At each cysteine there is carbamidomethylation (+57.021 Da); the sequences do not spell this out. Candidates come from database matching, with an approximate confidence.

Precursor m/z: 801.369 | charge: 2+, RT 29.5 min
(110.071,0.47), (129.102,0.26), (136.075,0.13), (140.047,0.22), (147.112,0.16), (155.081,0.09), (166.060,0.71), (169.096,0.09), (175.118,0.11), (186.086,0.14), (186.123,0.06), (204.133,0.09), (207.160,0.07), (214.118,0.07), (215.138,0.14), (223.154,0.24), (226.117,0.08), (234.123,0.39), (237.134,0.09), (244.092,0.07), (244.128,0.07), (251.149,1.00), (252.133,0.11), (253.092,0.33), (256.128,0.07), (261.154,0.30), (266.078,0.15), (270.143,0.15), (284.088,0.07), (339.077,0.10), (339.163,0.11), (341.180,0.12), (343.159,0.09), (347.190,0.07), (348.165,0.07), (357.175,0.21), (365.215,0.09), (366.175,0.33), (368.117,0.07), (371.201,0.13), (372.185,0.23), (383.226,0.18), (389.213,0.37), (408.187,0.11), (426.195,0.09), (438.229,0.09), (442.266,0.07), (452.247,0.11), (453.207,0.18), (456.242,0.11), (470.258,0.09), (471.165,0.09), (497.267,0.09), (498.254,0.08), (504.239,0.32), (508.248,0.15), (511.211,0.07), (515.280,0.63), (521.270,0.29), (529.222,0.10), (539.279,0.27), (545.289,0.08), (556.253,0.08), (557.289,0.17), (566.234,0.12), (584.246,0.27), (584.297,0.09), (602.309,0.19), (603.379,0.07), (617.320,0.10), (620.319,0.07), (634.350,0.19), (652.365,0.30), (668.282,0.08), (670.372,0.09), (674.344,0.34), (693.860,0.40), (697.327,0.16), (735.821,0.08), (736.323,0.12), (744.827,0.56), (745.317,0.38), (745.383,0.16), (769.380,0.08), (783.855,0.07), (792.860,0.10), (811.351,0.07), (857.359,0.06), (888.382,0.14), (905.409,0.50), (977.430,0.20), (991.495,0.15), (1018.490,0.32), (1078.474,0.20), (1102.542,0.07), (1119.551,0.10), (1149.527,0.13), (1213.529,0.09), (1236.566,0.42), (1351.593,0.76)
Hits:
1. IHDSMICAGLDQGGK | 0.90
Mods: only the fixed ones | Elemental formula: C65H108N20O23S2 | Share of listed intensity explained: 52% | Bonds covered: 14 of 14 | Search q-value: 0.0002 | Protein match: Uncharacterized protein LOC116301615 (LOC116301615, A0A6P8IID2) | Observed mass: 1600.723 Da | Specificity: one end was not made by the enzyme
Annotation: 110.07 imm(H) | 129.10 y1-H2O | 147.11 y1 | 186.09 int(QG) | 186.12 y2-H2O | 204.13 y2 | 223.15 a2 | 244.09 int(DQ) | 244.13 y3-NH3 | 251.15 b2 | 253.09 int(HD) | 261.15 y3 | 348.17 b3-H2O | 357.18 int(LDQ) | 366.18 b3 | 371.20 y4-H2O | 372.19 y4-NH3 | 389.21 y4 | 453.21 b4 | 471.17 int(HDSM) | 504.24 y5 | 556.25 a5 | 566.23 b5-H2O | 584.25 b5 | 617.32 y6 | 674.34 y7 | 697.33 b6 | 735.82 y14-H2O(2+) | 736.32 y14-H2O(2+)+i | 744.83 y14(2+) | 745.38 y8 | 792.86 prec-NH3(2+) | 857.36 b7 | 888.38 y9-NH3 | 905.41 y9 | 1018.49 y10 | 1149.53 y11 | 1213.53 b11 | 1236.57 y12 | 1351.59 y13

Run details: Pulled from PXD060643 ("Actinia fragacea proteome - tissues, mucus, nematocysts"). The sample was obtained from Actinia fragacea. Recorded for this sample: extract: SDT buffer protein extract, trypsin digest. The peptides result from digestion with trypsin. The measurements were made on Q Exactive HF.